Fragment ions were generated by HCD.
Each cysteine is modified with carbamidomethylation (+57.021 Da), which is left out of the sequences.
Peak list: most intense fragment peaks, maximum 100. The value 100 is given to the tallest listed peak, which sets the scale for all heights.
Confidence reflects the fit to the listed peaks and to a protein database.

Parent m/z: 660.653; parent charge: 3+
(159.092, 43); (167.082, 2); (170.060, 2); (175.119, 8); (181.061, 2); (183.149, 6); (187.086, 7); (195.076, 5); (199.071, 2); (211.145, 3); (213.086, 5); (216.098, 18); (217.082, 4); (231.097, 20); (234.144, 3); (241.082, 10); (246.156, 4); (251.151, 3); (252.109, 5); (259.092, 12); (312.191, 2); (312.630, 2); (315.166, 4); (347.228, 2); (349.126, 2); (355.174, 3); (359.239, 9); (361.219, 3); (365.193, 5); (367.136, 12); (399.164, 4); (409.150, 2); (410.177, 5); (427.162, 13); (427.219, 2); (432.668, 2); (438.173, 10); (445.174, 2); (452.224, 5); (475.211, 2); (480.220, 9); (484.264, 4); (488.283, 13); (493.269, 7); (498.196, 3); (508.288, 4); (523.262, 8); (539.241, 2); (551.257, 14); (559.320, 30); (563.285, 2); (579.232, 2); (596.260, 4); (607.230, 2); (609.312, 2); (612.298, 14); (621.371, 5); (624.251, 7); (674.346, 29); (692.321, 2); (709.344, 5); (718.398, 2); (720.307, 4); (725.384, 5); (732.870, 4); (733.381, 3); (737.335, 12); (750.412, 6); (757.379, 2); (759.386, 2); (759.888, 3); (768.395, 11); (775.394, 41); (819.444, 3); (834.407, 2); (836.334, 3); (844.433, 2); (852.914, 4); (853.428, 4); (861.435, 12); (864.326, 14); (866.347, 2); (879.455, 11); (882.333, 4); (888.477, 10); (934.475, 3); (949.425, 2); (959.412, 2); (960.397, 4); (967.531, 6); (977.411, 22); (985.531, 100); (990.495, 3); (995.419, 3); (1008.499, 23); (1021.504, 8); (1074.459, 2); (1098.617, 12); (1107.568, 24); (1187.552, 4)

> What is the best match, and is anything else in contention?
EEWADNHLPLTDAELAR (confidence 99%)

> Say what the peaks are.
- y1+, 175.119
- y2+, 246.156
- y3+, 359.239
- y4+, 488.283
- y5+, 559.320
- y6+, 674.346
- y7+, 775.394
- y8+, 888.477
- y9+, 985.531
- y9++, 493.269
- y10+, 1098.617
- y13++, 732.870
- y14++, 768.395
- y15++, 861.435
- b2+, 259.092
- b3+, 445.174
- b7+, 882.333
- b8+, 995.419
- y7-H2O+, 757.379
- y9-H2O++, 484.264
- y14-H2O++, 759.386
- y14-NH3++, 759.888
- y15-NH3++, 852.914
- b2-H2O+, 241.082
- b3-H2O+, 427.162
- b4-H2O+, 498.196
- b7-H2O+, 864.326
- b7-H2O++, 432.668
- b8-H2O+, 977.411
- b9-H2O+, 1074.459
- b10-H2O+, 1187.552
- a2+, 231.097
- internal LP-CO, 183.149
- internal TD-H2O, 199.071
- internal LP, 211.145
- internal TD, 217.082
- internal HL, 251.151
- internal NH, 252.109
- internal PLT, 312.191
- internal NHL, 365.193
- internal DNH, 367.136
- internal PLTD, 427.219
- internal ADNH, 438.173
- internal DNHL, 480.220
- immonium W, 159.092

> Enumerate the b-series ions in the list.
b2, b3, b7 and b8.

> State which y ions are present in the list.
y1, y2, y3, y4, y5, y6, y7, y8, y9, y10, y13, y14 and y15.